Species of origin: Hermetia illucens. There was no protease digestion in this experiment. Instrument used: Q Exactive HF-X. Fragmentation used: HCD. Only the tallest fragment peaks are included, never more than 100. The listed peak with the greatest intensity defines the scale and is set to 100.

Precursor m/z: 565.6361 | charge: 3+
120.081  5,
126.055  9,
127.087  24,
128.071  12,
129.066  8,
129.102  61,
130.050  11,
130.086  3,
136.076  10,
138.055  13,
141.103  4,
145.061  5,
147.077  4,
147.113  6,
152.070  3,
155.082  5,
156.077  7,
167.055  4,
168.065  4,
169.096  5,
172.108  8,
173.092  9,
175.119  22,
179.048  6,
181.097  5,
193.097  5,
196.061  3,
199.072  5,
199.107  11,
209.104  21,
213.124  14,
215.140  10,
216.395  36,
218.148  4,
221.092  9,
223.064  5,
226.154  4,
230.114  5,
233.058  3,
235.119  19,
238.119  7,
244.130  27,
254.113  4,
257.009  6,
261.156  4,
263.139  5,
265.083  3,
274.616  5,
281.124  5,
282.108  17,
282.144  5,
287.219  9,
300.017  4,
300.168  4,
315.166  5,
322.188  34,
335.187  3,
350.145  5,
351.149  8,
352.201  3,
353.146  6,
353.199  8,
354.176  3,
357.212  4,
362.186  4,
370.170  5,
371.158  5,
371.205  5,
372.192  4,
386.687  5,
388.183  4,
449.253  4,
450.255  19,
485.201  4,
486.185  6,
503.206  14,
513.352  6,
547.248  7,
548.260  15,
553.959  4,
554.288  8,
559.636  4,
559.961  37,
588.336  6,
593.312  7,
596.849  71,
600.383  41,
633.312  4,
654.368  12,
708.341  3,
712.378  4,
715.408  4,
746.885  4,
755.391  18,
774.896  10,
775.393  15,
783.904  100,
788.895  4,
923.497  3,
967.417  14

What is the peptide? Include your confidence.
#1 KGSDDIRAHDSPKIR | firm, 99%

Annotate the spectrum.
| m/z | ion |
|---|---|
| 169.096 | b2-NH3 |
| 175.119 | y1 |
| 370.170 | b4-H2O |
| 371.158 | b4-NH3 |
| 388.183 | b4 |
| 485.201 | b5-H2O |
| 486.185 | b5-NH3 |
| 503.206 | b5 |
| 513.352 | y4 |
| 548.260 | b10 2+ |
| 559.636 | precursor-H2O 3+ |
| 559.961 | precursor-NH3 3+ |
| 588.336 | y10-NH3 2+ |
| 596.849 | y10 2+ |
| 600.383 | y5 |
| 654.368 | y11 2+ |
| 715.408 | y6 |
| 746.885 | y13-NH3 2+ |
| 755.391 | y13 2+ |
| 774.896 | y14-H2O 2+ |
| 775.393 | y14-NH3 2+ |
| 783.904 | y14 2+ |
| 923.497 | y8 |

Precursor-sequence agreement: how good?
With a calculated m/z of 565.6359, the error comes to +0.3 ppm.

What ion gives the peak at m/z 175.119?
The signal at m/z 175.119 is annotated y1: the last residue (R), charge 1+.

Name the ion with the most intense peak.
You are looking at y14 2+ at m/z 783.904, which corresponds to the last 14 residues (GSDDIRAHDSPKIR), charge 2+.